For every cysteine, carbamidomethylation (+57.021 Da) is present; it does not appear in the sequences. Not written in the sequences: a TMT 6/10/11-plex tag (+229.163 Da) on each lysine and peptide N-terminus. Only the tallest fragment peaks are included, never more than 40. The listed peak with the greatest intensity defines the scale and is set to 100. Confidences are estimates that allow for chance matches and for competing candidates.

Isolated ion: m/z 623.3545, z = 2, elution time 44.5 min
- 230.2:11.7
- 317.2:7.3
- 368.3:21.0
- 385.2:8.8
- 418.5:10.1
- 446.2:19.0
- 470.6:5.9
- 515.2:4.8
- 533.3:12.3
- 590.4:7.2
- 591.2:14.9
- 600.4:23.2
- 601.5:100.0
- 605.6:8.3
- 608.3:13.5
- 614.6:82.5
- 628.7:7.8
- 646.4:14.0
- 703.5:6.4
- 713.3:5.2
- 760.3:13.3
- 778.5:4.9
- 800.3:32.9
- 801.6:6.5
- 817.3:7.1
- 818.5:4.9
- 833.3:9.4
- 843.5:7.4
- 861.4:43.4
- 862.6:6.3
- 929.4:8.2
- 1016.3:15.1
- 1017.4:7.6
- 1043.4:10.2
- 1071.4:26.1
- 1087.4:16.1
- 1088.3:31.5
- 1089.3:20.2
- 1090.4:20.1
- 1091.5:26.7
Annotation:
ion	m/z
y3+	385.2
y6+	600.4
y7+	713.3
y8+	800.3
y9+	929.4
b1+	317.2
b2+	446.2
b3+	533.3
b4+	646.4
b5+	703.5
b6+	760.3
b7+	861.4
b9+	1071.4
b3-H2O+	515.2
b7-H2O+	843.5
precursor-H2O++	614.6
b7+ isotope	862.6
Assignment: SESIGGTPIR - firm, 99%
Mods: only the fixed ones
Calculated monoisotopic mass: 1244.6928 Da
Intensity explained: 46%
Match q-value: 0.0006
Neutral mass: 1244.694 Da
Order not fixed by the main ion series: P8-I9

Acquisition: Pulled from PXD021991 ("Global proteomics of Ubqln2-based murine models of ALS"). The study covers Homo sapiens and Mus musculus. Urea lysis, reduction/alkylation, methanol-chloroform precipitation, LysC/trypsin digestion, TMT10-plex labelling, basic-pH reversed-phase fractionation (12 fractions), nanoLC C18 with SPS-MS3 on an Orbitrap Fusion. Sample conditions: material: hippocampus; tmt channels: Ubqln2 knockout and wild type littermates mixed; method: TMT10-plex SPS-MS3, Orbitrap Fusion; fraction: 11. Digestion enzyme: trypsin. Fragmented using CID. Low-resolution MS/MS; allow 0.5 m/z on fragment masses.